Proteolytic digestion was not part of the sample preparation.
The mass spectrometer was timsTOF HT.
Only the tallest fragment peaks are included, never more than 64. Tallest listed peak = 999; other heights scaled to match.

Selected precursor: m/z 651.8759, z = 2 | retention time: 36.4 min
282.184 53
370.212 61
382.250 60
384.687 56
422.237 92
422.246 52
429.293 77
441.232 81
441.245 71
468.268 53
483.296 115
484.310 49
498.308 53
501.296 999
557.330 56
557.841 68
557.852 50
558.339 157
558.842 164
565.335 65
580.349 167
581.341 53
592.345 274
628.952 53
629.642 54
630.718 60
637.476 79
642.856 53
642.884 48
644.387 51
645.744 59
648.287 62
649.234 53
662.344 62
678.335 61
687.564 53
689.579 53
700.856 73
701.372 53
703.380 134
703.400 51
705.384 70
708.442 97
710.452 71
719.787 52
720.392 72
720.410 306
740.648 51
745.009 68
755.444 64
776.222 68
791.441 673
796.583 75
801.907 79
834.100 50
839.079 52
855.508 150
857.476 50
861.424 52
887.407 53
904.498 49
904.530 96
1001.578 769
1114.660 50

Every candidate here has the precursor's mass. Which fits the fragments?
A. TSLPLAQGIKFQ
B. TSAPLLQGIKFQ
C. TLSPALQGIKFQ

The answer is A. Match counts for b and y ions: 9 for A, 5 for B and 6 for C.

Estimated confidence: very strong
Peaks accounted for:
422.24,y3
592.35,y5
720.41,y6
791.44,y7
904.53,y8
1001.58,y9
501.30,y9^2
1114.66,y10
557.84,y10^2
703.38,y6-NH3
565.34,b6-H2O
580.35,int(PLAQGI)